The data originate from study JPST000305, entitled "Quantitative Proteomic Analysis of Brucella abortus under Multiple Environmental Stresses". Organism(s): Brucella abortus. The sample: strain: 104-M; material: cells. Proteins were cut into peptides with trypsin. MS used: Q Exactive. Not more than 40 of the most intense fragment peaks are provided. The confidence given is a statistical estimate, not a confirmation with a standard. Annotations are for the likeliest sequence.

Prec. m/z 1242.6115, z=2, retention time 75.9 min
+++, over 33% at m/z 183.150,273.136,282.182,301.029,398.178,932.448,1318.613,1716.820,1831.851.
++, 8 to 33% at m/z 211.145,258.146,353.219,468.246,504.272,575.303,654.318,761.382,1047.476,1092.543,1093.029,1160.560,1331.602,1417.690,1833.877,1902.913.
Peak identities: 504.272 y4; 575.303 y5 +A; 761.382 y6 +W; 932.448 y8 +GN; 1047.476 y9 +D; 1160.560 y10 +L; 1318.613 y12 +SA; 1417.690 y13 +V; 1716.820 y16 +GEL; 1831.851 y17 +N[Deamidated]; 1902.913 y18 +A; 1092.543 y21^2+ +PIA; 398.178 b3 +NWP; 258.146 y2-H2O; 273.136 a2; 183.150 internal PI-CO; 211.145 internal PI; 282.182 internal PIA; 353.219 internal PIAA; 468.246 internal PIAAN[Deamidated]
Leading candidate: NWPIAAN[Deamidated]GELVSALDGNWAEVEK (highly likely)
Elemental formula: C111H166N28O37
Mass error: +4.7 ppm
Intensity explained: 88%
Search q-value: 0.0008
From protein: 2-oxoglutarate dehydrogenase E1 component (sucA, Q57AX5)
Position in protein: 74-96
Residues the ladder does not order: N1-W2, I4-A5, G8-L10, S12-A13, G16-N17, E20-K23